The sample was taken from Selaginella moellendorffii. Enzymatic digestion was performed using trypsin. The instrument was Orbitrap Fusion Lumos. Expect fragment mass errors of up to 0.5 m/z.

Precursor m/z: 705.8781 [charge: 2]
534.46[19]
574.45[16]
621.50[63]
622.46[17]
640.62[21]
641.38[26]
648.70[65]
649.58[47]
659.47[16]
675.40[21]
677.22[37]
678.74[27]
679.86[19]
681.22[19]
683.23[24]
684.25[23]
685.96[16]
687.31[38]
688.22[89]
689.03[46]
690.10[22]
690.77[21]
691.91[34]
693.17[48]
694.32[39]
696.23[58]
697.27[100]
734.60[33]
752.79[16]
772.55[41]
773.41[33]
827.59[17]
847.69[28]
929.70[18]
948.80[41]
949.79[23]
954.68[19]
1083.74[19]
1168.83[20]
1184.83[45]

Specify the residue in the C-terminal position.
Residue: lysine (K).

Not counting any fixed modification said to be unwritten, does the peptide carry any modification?
No modifications to list.

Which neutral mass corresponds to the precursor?
1409.742 Da. Working: subtract the proton mass 1.00728 from the m/z, then multiply by 2.

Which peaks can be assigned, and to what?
[(534.46, "y6"), (621.50, "y7"), (622.46, "y7+i"), (659.47, "b6-18"), (697.27, "precursor-18^2"), (734.60, "y8"), (772.55, "b7-18"), (847.69, "y9"), (948.80, "y10"), (949.79, "y10+i"), (1168.83, "y12")]

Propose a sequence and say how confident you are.
ELGYTLISTGGTAK
Conf.: confident, 99%
Alternatives: -

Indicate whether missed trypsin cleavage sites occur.
No, none.

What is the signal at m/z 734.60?
The ion y8 gives the peak at m/z 734.60; it corresponds to the last 8 residues (ISTGGTAK), charge 1+.

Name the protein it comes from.
MGS-like domain-containing protein (SELMODRAFT_180496, D8SKB9), residues 34 to 47 (other genes whose proteins hold it: 1).

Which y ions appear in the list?
y6, y7, y8, y9, y10 and y12.